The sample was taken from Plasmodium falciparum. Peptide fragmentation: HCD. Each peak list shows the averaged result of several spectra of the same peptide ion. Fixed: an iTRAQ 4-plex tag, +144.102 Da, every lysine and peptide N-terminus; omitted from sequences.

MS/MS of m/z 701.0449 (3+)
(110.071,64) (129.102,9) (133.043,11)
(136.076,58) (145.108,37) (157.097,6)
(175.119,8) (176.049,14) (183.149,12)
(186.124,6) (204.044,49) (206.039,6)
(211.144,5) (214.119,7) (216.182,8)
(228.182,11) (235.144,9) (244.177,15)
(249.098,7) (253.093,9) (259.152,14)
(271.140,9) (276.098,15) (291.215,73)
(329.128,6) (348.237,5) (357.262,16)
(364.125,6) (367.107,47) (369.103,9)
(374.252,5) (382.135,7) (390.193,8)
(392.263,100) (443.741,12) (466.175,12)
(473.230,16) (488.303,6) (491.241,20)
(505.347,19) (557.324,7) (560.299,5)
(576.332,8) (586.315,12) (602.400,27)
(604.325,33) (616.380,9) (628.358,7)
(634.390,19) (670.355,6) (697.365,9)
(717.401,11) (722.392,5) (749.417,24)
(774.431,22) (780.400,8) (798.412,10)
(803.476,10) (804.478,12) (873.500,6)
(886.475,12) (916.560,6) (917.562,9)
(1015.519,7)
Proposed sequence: NMTLIGVNVEHDELTK, 99%
Modifications: only the fixed ones; Formula: C85[13C]6H153N23[15N]2O29S; Calculated monoisotopic mass: 2100.1129 Da; Cleavages seen: 13 of 15; Order not shown by the fragments: I5-G6, N8-V9
Matched peaks: y2 at 392.263; y1 at 291.215; Imm-H at 110.071; intact tag at 145.108; b4 at 604.325; y5 at 749.417; b6 at 774.431; b3 at 491.241; y4 at 634.390; y3 at 505.347; b3-H2O at 473.230; b1 at 259.152; y6++ at 443.741; y6 at 886.475; b4-H2O at 586.315; int HD at 253.093; int GVN at 271.140; int GV-CO at 129.102; y4-H2O at 616.380; a4 at 576.332; b2 at 390.193; int EHD at 382.135; y7 at 1015.519; int VN at 214.119; int GV at 157.097; int EHD-H2O at 364.125; int VN-CO at 186.124; b7 at 873.500; y2-H2O at 374.252